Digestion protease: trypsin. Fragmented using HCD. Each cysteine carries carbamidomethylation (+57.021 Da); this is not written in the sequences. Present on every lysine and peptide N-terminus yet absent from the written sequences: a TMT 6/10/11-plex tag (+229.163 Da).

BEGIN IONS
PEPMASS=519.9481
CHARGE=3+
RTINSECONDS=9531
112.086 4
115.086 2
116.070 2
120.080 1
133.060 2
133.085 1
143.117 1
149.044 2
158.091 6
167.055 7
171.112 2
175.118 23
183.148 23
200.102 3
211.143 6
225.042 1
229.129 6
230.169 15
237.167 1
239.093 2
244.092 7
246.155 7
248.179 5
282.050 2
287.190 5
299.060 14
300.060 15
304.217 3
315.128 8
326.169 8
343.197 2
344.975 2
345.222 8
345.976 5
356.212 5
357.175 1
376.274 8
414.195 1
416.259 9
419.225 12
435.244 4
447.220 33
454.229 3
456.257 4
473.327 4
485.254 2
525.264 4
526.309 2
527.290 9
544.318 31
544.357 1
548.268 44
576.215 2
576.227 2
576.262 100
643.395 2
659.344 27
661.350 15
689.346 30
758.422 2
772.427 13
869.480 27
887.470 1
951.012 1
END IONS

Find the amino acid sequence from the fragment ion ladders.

Precursor: m/z 519.9481; charge: 3+; neutral mass: 1556.822 Da.

We read the y series from the C-terminus, starting from water plus a proton (19.018):
y1 175.118: +156.100 = R
y2 246.155: +71.037 = A
y3 345.222: +99.067 = V
y4 416.259: +71.037 = A
y5 544.318: +128.059 = Q
y6 659.344: +115.026 = D
y7 772.427: +113.083 = L/I
y8 869.480: +97.053 = P
How far from the last y ion to MH+? 688.35 = an open gap

b ladder, starting at 1.007 for a proton, read from the N-terminus:
b1 287.190: +286.183 = G with the terminal +229.16
b2 447.220: +160.030 = C(+57.02)
b3 576.262: +129.042 = E
b4 689.346: +113.084 = L/I

The spectrum matches GCELPLDQAVAR, whose calculated mass is 1556.818 Da. The mass differences alone cannot distinguish L from I.

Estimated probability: 99%
Interpreted peaks:
  112.086 immonium R-NH3
  143.117 internal-AV-CO
  158.091 y1-NH3
  171.112 internal-AV
  175.118 y1
  183.148 internal-LP-CO
  200.102 internal-QA
  211.143 internal-LP
  229.129 y2-NH3
  230.169 intact tag
  244.092 internal-DQ
  246.155 y2
  287.190 b1
  315.128 internal-DQA
  326.169 internal-PLD
  345.222 y3
  357.175 internal-LDQ
  414.195 internal-DQAV
  416.259 y4
  419.225 a2
  435.244 y8^2+
  447.220 b2
  454.229 internal-PLDQ
  525.264 internal-PLDQA
  527.290 y5-NH3
  544.318 y5
  548.268 a3
  576.262 b3
  659.344 y6
  661.350 a4
  689.346 b4
  772.427 y7
  869.480 y8